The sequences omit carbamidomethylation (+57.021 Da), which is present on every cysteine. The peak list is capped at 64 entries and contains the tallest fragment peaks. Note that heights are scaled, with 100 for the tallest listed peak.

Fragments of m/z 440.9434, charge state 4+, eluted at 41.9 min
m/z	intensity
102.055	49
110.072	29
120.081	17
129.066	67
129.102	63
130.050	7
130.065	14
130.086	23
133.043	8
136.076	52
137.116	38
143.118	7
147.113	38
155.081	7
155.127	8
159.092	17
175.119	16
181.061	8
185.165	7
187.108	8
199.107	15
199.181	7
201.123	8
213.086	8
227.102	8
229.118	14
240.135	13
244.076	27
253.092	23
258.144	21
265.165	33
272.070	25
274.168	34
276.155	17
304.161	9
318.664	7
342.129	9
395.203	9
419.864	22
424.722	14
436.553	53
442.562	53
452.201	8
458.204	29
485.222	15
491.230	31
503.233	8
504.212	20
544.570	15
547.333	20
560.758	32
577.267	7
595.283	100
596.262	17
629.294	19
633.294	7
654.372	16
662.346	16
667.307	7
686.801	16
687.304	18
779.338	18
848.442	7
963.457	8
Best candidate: ECVDHLSRDEDEEK
Conf.: near certain
Modified residues: only the fixed ones; Calculated monoisotopic mass: 1759.7319 Da; Precursor error: +7.1 ppm; Share of listed intensity explained: 35%; Backbone bonds with an ion: 8 of 13; Measured neutral mass: 1759.744 Da; Residues the ladder does not order: S7-E12
Peak identities:
129.10: y1-H2O+
102.06: a1+
147.11: y1+
560.76: y9++
491.23: y12+++
110.07: imm. H
458.20: y11+++
272.07: b2-H2O+
130.09: y1-NH3+
419.86: y10+++
258.14: y2-H2O+
504.21: y8++
629.29: y10++
687.30: y11++ M+1
276.16: y2+
686.80: y11++
544.57: y13+++
133.04: imm. C(cam)

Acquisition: The sample material stems from Homo sapiens. The sample: material: prostate tissue (FFPE radical prostatectomy); extract: whole cell protein extract, SAX fractionated; method: Super-SILAC spike-in reference, Q Exactive. Enzymatic digestion was performed using trypsin. The method of fragmentation was HCD.